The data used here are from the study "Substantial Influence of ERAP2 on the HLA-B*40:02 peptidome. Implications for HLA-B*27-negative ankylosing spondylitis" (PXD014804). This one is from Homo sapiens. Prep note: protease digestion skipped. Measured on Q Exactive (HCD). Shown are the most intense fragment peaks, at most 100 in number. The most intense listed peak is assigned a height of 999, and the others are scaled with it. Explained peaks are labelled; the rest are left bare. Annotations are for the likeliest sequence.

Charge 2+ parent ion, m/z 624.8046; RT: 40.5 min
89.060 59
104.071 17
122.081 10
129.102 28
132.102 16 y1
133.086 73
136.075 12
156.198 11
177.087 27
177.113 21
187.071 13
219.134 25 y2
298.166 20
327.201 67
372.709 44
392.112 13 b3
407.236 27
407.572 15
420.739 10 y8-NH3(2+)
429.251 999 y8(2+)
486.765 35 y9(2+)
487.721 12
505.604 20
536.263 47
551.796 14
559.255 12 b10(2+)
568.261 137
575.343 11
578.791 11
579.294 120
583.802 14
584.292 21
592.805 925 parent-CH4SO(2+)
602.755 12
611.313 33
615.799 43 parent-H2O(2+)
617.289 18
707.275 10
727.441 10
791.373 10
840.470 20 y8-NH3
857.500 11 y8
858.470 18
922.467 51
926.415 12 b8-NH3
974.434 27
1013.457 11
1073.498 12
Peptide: M(+15.99)EDPRRAASSL
Conf.: strong
Modified residues: oxidation on M1 | Share of listed intensity explained: 67% | Cleavages seen: 4 of 10 | Protein match: POU domain class 2-associating factor 1 (POU2AF1, Q16633) | Position in protein: 220-230 | Taxon: Homo sapiens | Observed mass: 1247.595 Da